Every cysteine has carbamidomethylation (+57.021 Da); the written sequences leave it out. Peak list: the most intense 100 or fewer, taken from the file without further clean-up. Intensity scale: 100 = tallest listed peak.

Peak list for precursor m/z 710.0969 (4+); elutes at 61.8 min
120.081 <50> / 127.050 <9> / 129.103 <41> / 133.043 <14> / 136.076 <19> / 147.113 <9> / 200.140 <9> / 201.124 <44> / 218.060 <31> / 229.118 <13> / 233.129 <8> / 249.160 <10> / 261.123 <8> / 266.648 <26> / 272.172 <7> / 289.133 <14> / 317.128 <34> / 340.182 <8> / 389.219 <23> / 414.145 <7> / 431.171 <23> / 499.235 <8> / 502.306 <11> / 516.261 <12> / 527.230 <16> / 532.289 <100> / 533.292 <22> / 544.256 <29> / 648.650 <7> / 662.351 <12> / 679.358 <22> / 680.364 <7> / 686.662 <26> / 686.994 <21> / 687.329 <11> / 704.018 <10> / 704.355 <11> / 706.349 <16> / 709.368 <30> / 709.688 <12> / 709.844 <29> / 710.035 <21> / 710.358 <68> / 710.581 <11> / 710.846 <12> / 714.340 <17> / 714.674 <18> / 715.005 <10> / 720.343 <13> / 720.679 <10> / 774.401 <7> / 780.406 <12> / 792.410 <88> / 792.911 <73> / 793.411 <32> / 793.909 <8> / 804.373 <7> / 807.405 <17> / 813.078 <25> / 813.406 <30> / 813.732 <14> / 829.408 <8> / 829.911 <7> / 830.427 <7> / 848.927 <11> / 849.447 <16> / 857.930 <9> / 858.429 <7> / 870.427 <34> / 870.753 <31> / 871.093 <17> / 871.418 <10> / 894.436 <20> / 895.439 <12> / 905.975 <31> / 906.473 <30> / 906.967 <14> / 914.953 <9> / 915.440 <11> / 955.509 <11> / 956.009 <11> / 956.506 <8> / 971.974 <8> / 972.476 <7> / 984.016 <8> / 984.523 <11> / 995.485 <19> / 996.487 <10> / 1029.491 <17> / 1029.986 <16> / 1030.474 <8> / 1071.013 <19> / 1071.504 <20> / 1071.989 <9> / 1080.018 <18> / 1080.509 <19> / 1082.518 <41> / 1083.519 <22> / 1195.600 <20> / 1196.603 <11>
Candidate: DLGDPDKGENHARPVLGGNDTFPYPR (99%)
Formula: C123H185N37O41; Monoisotopic mass: 2836.3529 Da; Mass error: +2.0 ppm; Cleavages seen: 10 of 25; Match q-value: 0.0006; Precursor neutral mass: 2836.358 Da; Termini: one end was not made by the enzyme
Fragment matches: 272.172 [y(2)], 532.289 [y(4)], 266.648 [y(4)²⁺], 679.358 [y(5)], 340.182 [y(5)²⁺], 780.406 [y(6)], 830.427 [y(15)²⁺], 813.078 [y(22)³⁺], 870.427 [y(24)³⁺], 229.118 [b(2)], 857.930 [b(16)²⁺], 914.953 [b(18)²⁺], 971.974 [b(19)²⁺], 1029.491 [b(20)²⁺], 686.662 [b(20)³⁺], 1080.018 [b(21)²⁺], 720.343 [b(21)³⁺], 848.927 [b(16)-H2O²⁺], 1071.013 [b(21)-H2O²⁺], 201.124 [a(2)], 120.081 [immonium F], 136.076 [immonium Y], 533.292 [y(4) iso1], 680.364 [y(5) iso1], 686.994 [b(20)³⁺ iso1], 687.329 [b(20)³⁺ iso2], 720.679 [b(21)³⁺ iso1], 813.406 [y(22)³⁺ iso1], 858.429 [b(16)²⁺ iso1], 972.476 [b(19)²⁺ iso1], 1029.986 [b(20)²⁺ iso1]

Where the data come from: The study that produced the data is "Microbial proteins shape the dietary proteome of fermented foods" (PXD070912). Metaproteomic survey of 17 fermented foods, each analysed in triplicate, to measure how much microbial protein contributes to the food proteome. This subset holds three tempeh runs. Recorded for this sample: material: tempeh; extract: SDS lysate, S-Trap tryptic peptides. The protease used was trypsin. Measured on Orbitrap Exploris 480 (HCD).